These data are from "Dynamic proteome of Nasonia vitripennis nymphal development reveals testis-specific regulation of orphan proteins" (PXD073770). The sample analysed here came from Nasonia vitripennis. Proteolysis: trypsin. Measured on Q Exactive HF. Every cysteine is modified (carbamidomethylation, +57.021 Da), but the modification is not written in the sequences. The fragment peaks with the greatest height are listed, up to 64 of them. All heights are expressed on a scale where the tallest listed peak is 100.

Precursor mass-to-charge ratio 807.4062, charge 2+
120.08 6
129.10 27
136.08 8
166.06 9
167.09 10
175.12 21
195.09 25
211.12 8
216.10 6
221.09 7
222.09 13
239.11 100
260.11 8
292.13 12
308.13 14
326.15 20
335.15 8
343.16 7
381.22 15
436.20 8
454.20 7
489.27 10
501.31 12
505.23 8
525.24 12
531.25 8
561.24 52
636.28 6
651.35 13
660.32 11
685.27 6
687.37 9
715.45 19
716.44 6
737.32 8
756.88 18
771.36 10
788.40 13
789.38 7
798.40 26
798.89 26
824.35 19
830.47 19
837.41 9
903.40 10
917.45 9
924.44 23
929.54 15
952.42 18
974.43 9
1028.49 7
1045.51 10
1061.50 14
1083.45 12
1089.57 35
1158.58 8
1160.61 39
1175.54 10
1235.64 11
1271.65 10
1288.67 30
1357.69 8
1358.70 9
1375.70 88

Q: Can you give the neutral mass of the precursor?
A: 1612.798 Da, i.e. (m/z − 1.00728) × 2.

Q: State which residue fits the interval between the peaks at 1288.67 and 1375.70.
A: The spacing comes out at 87.03. That corresponds to serine (S), residue mass 87.03.

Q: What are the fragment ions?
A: 175.12 (y(1)) | 211.12 (a(2)) | 216.10 (int SQ) | 239.11 (b(2)) | 260.11 (int CV) | 308.13 (b(3)-H2O) | 326.15 (b(3)) | 436.20 (b(4)-H2O) | 454.20 (b(4)) | 501.31 (y(5)) | 525.24 (b(5)) | 685.27 (b(6)) | 715.45 (y(7)) | 756.88 (y(14)++) | 798.40 (parent-H2O++) | 798.89 (parent-NH3++) | 830.47 (y(8)) | 929.54 (y(9)) | 1089.57 (y(10)) | 1160.61 (y(11)) | 1271.65 (y(12)-NH3) | 1288.67 (y(12)) | 1357.69 (y(13)-H2O) | 1358.70 (y(13)-H2O 13C) | 1375.70 (y(13))

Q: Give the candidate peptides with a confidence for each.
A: THSQACVDTIAAAIR (0.99)
Apparently also in the isolation window: VAGDLIQETPTPSASK (2+), giving 343.16 (b(4)) | 489.27 (y(5)) | 687.37 (y(7)) | 917.45 (y(9)) | 1045.51 (y(10))